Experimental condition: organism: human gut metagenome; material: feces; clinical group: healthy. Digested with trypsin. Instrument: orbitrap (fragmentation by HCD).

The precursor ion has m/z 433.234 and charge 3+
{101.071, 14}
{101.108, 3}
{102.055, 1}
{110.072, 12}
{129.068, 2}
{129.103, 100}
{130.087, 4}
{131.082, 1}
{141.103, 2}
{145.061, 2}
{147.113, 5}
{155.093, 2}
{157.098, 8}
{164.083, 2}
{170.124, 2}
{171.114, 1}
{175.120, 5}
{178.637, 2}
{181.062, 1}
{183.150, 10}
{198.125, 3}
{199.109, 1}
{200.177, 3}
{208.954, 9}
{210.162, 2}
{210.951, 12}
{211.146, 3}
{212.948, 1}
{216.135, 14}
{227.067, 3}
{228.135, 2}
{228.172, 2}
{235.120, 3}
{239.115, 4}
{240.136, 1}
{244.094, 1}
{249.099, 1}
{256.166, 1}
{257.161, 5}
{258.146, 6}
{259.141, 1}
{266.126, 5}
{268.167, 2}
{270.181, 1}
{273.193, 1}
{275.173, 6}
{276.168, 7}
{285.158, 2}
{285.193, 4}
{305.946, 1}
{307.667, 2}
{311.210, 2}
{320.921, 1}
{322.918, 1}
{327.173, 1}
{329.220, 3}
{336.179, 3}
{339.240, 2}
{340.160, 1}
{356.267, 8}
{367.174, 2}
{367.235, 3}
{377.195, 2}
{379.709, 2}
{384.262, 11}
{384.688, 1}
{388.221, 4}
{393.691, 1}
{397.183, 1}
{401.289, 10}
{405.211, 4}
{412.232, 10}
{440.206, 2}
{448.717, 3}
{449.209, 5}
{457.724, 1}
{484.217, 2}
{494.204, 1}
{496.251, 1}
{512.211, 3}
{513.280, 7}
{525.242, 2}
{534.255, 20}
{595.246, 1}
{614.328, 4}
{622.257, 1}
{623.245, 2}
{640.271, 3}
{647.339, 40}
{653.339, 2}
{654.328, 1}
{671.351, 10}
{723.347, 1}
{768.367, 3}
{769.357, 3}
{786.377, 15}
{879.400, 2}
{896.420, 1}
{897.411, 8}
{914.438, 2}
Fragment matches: 101.07 [Imm-Q]; 101.11 [a1]; 110.07 [Imm-H]; 129.10 [y1-H2O]; 130.09 [y1-NH3]; 147.11 [y1]; 200.18 [a2]; 210.16 [b2-H2O]; 211.15 [b2-NH3]; 228.17 [b2]; 256.17 [VGV internal]; 257.16 [y2-H2O]; 258.15 [y2-NH3]; 268.17 [b3-NH3]; 275.17 [y2]; 285.16 [GVQ internal]; 285.19 [b3]; 307.67 [y5 2+]; 327.17 [y6-H2O 2+]; 336.18 [y6 2+]; 340.16 [TTH internal]; 356.27 [a4]; 367.17 [THQ internal]; 367.24 [b4-NH3]; 384.26 [b4]; 384.69 [y7-H2O 2+]; 393.69 [y7 2+]; 397.18 [GTTH internal]; 412.23 [y3]; 448.72 [y8-H2O 2+]; 449.21 [y8-NH3 2+]; 457.72 [y8 2+]; 496.25 [y4-NH3]; 513.28 [y4]; 614.33 [y5]; 653.34 [y6-H2O]; 654.33 [y6-NH3]; 671.35 [y6]; 768.37 [y7-H2O]; 769.36 [y7-NH3]; 786.38 [y7]; 896.42 [y8-H2O]; 897.41 [y8-NH3]; 914.44 [y8]
Best hit: KVGVQN[Deamidated]GTTHQK
Reliability: 99%
Mods: deamidation on N6
Chemical formula: C54H92N18O19
Calculated mass: 1296.6786 Da
Bond coverage: 10 of 11
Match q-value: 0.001
Observed mass: 1296.680 Da